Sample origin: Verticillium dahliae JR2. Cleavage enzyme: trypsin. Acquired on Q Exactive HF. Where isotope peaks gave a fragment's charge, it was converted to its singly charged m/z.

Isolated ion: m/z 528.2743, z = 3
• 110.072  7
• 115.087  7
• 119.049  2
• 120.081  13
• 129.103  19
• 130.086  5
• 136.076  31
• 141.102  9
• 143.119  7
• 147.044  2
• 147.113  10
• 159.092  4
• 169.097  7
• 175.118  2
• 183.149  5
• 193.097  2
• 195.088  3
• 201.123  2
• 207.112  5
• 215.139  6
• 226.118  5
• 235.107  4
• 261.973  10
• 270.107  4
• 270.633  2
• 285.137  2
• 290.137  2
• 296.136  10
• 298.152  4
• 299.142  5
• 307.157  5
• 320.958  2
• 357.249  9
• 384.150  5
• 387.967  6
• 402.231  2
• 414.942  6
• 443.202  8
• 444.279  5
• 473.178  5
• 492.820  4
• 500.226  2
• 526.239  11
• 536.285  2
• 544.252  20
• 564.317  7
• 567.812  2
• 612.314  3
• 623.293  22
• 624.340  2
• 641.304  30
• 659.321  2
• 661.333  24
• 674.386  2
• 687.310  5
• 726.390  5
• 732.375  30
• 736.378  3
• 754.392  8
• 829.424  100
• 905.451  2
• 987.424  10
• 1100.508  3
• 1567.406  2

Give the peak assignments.
829.42 is y8; 641.30 is b6; 732.38 is y7; 661.33 is y6; 623.29 is b6-18; 544.25 is b5; 129.10 is y1-18; 120.08 is Imm-F; 526.24 is b5-18; 296.14 is b3; 147.11 is y1; 141.10 is int. PA-28; 357.25 is y3; 754.39 is b7; 443.20 is b4; 169.10 is int. PA; 110.07 is Imm-H; 130.09 is y1-17; 726.39 is a7; 473.18 is int. PAGC[+57.0215]S; 226.12 is int. PAG; 444.28 is y4; 195.09 is int. GH; 736.38 is b7-18

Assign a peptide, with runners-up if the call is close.
TGHFTPIPAGC[+57.0215]SPLK [99%]

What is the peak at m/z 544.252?
The ion observed at m/z 544.252 is b5. It represents the first 5 residues (TGHFT), charge 1+.

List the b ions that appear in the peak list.
b3, b4, b5, b6 and b7.

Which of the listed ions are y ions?
y1, y3, y4, y6, y7 and y8.

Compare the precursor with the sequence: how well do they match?
That is an error of +2.3 ppm, since the calculated m/z is 528.2731.